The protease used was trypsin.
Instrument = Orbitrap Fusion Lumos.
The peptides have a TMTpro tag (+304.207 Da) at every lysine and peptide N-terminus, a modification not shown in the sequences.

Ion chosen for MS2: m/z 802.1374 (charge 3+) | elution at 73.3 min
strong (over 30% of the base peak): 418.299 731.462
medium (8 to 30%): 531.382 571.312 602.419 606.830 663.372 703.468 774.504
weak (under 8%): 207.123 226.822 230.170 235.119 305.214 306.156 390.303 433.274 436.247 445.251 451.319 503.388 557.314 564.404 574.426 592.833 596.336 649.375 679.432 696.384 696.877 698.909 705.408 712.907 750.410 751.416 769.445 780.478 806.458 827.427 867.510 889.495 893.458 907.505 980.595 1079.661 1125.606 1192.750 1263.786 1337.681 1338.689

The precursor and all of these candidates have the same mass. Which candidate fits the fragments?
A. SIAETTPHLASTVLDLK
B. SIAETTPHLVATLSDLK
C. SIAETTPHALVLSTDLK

Result: C, SIAETTPHALVLSTDLK.

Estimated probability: 0.98
Matched peaks: 606.830 (b(9)++), 571.312 (b(8)++), 663.372 (b(10)++), 867.510 (y(5)), 907.505 (b(6)), 980.595 (y(6)), 305.214 (intact tag), 712.907 (b(11)++), 451.319 (y(1)), 564.404 (y(2)), 889.495 (b(6)-H2O), 780.478 (y(4)), 1079.661 (y(7)), 679.432 (y(3)), 705.408 (b(4)), 1192.750 (y(8)), 806.458 (b(5)), 769.445 (b(12)++), 306.156 (int(PHA)), 1263.786 (y(9))